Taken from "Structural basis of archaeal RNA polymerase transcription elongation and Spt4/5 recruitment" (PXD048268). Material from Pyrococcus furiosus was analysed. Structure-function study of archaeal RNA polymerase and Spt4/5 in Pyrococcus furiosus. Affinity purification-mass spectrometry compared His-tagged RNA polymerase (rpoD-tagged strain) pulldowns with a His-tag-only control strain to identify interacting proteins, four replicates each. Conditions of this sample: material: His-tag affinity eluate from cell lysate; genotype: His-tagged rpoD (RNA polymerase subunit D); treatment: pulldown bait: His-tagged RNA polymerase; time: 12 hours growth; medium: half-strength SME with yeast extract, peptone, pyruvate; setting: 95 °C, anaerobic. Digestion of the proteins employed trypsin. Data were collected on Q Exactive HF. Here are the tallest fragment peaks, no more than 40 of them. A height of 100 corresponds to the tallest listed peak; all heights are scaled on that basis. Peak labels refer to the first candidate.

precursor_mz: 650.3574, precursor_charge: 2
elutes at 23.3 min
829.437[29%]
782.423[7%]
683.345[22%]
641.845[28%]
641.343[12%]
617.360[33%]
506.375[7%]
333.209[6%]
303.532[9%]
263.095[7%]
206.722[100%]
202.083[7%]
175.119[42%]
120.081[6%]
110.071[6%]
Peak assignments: 175.119 = y1 | 202.083 = b2 | 617.360 = y5 | 641.343 = prec-18(2+) | 641.845 = prec-17(2+) | 683.345 = b6 | 782.423 = b7 | 829.437 = y7
Top hit: NSIRPDVLTER 99%
Elemental formula: C54H94N18O19
Calculated mass: 1298.6943 Da
Bonds covered: 5 of 10
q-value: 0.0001
Protein: DNA-directed RNA polymerase subunit beta (PF1564, Q8U0M3)
Protein positions: 393-403
Measured neutral mass: 1298.700 Da
Order not shown by the fragments: N1-S2, I3-R4, P5-D6, L8-E10